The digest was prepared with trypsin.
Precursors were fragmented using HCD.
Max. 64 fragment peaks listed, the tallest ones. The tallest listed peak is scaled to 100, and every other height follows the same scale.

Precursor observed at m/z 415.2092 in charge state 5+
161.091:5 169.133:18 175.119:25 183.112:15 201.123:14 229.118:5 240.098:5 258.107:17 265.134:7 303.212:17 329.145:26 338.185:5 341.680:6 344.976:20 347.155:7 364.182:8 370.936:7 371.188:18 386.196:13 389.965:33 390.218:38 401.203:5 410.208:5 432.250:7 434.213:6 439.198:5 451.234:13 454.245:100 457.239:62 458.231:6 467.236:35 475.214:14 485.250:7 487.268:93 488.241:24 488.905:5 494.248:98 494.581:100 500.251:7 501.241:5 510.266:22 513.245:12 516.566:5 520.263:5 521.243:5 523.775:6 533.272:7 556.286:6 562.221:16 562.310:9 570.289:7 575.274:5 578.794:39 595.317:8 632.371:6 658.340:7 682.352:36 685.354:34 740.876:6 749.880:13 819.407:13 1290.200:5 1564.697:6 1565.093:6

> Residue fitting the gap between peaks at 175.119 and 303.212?
The difference is 128.093, which corresponds to lysine (K), residue mass 128.095.

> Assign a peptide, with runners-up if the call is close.
TSSAQVEGGVHSLHSYEKR
Estimated probability: 0.99

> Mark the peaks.
y1+ 175.119
y2+ 303.212
y3+ 432.250
y4+ 595.317
y5+ 682.352
y5++ 341.680
y6+ 819.407
y6++ 410.208
y8++ 510.266
y9++ 578.794
y9+++ 386.196
y12++ 685.354
y12+++ 457.239
y13++ 749.880
y13+++ 500.251
y14+++ 533.272
b4+ 347.155
b5+ 475.214
y6-H2O++ 401.203
y7-NH3++ 458.231
y9-NH3++ 570.289
y13-H2O++ 740.876
b3-H2O+ 258.107
b4-H2O+ 329.145
a2+ 161.091
internal-LHSY 501.241

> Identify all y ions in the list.
y1, y2, y3, y4, y5, y6, y8, y9, y12, y13 and y14.

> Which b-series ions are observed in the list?
b4 and b5.

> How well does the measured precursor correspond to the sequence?
That is an error of +0.6 ppm, since the calculated m/z is 415.2089.